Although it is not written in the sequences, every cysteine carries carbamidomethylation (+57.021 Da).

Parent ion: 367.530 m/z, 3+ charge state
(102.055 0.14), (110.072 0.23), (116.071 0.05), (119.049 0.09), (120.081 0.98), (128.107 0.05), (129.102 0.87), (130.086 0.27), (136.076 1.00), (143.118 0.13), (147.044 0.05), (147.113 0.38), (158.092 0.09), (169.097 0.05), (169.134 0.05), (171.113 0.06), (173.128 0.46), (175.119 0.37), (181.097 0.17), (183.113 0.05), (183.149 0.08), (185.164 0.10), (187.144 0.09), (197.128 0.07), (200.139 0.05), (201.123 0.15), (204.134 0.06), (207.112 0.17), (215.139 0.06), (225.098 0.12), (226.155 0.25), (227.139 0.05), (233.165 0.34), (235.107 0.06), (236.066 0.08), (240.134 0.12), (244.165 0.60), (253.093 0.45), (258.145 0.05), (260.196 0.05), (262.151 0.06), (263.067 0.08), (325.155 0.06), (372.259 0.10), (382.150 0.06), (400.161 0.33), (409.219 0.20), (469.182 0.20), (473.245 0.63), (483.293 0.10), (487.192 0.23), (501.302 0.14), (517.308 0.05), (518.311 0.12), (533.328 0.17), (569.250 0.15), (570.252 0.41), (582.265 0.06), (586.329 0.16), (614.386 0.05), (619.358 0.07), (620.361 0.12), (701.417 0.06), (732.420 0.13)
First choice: DHFSLEKPK
How sure: 99%
PTMs: none | Calculated monoisotopic mass: 1099.5662 Da | Share of listed intensity explained: 46% | Measured neutral mass: 1099.568 Da | Stretches of unproven order: D1-H2
Fragment ions: 102.055 (imm. E), 110.072 (imm. H), 120.081 (imm. F), 129.102 (y(1)-H2O), 130.086 (y(1)-NH3), 147.113 (y(1)), 225.098 (a(2)), 226.155 (y(2)-H2O), 227.139 (y(2)-NH3), 244.165 (y(2)), 253.093 (b(2)), 372.259 (y(3)), 382.150 (b(3)-H2O), 400.161 (b(3)), 469.182 (b(4)-H2O), 483.293 (y(4)-H2O), 487.192 (b(4)), 501.302 (y(4)), 582.265 (b(5)-H2O), 614.386 (y(5)), 701.417 (y(6))

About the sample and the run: Protein digestion was performed with trypsin.